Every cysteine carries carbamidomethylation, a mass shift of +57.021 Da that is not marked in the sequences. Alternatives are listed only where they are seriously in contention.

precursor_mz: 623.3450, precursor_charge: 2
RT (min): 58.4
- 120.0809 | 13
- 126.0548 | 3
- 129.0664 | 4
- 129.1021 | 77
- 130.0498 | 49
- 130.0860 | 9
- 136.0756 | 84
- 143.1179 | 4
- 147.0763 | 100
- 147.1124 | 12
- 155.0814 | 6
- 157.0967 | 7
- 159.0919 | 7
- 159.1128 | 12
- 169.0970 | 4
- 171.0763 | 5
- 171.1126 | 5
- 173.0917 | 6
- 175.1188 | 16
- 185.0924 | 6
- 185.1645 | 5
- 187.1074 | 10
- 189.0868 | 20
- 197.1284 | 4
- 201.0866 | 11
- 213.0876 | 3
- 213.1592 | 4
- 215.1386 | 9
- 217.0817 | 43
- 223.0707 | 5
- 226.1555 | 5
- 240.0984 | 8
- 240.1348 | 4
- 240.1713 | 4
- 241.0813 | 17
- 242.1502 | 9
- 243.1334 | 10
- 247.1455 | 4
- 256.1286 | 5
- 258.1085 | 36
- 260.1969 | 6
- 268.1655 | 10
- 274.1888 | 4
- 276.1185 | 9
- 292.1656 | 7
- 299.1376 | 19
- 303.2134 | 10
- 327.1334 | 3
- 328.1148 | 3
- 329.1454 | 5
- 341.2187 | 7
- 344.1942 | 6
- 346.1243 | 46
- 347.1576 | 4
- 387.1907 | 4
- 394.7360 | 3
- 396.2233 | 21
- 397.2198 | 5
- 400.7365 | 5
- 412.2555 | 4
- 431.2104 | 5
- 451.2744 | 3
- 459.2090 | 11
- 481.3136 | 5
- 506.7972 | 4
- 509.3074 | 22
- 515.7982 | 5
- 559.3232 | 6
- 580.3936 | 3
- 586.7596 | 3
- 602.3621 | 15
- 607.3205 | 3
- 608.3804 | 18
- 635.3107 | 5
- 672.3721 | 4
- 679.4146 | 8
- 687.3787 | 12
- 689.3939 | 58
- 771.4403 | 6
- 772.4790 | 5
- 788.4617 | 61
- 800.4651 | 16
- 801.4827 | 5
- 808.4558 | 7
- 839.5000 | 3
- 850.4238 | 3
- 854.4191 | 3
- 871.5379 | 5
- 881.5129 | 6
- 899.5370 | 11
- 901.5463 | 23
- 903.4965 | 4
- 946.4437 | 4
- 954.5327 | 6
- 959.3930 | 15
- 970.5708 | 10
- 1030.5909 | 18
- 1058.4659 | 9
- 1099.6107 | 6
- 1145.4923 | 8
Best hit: KYPGIQLVAEQ
Reliability: 99%
PTMs: none
Elemental formula: C57H92N14O17
Calculated monoisotopic mass: 1244.6765 Da
Explained intensity: 37%
Cleavages seen: 7 of 10
Protein: Monosaccharide ABC transporter substrate-binding protein, CUT2 family (Ferpe_0154, H9U9W4)
Cleavage: one end was not made by the enzyme
Order taken from the database: K1-Y2, P3-I5
Peak identities:
147.0763	y1
136.0756	imm. Y
130.0498	y1-NH3
258.1085	y2-H2O
509.3074	int PGIQL
396.2233	int PGIQ
608.3804	int PGIQLV
800.4651	b7
687.3787	b6
899.5370	b8
268.1655	int PGI
970.5708	b9
276.1185	y2
292.1656	b2
341.2187	int QLV
344.1942	b6++
1099.6107	b10
559.3232	b5
954.5327	y9
329.1454	y3-H2O
871.5379	a8
400.7365	b7++
347.1576	y3
129.0664	y1-H2O
412.2555	int GIQL

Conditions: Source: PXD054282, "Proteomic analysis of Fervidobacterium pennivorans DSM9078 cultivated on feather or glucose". Species of origin: Fervidobacterium pennivorans DSM 9078. Sample details: strain: DSM 9078; genome: CP003260. The protein sample was treated with trypsin for digestion. The instrument used was Orbitrap Exploris 480.